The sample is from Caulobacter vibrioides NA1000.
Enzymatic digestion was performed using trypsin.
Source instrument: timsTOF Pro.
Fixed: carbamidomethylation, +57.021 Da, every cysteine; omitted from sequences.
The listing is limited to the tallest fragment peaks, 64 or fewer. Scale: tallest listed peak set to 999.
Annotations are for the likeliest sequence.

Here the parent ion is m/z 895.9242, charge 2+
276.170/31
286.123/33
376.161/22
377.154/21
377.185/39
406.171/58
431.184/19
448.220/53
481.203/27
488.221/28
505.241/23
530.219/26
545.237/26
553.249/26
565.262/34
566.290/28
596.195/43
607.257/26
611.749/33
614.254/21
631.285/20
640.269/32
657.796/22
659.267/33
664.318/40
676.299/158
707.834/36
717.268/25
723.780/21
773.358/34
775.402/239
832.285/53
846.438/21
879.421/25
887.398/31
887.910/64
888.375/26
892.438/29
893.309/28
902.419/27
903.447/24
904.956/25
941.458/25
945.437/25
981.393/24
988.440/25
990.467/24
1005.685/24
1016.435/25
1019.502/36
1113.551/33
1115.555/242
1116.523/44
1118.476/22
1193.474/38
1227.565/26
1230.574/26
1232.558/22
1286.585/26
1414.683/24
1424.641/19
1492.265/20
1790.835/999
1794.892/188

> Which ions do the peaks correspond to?
m/z 1790.835: p
m/z 1115.555: y10
m/z 775.402: y6
m/z 676.299: b7
m/z 448.220: b4
m/z 377.185: b3
m/z 707.834: y14(2+)
m/z 565.262: y4
m/z 773.358: b8
m/z 659.267: b7-NH3
m/z 887.398: p-NH3(2+)
m/z 488.221: b5-NH3
m/z 545.237: b6-NH3
m/z 888.375: b9
m/z 1286.585: y12
m/z 988.440: a11
m/z 1016.435: b11
m/z 903.447: y8
m/z 1414.683: y14
m/z 505.241: b5
m/z 846.438: y7
m/z 431.184: b4-NH3

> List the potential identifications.
YNVAGGNPDGAPLFNER
Confidence: 0.99

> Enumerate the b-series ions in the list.
b3, b4, b5, b7, b8, b9 and b11.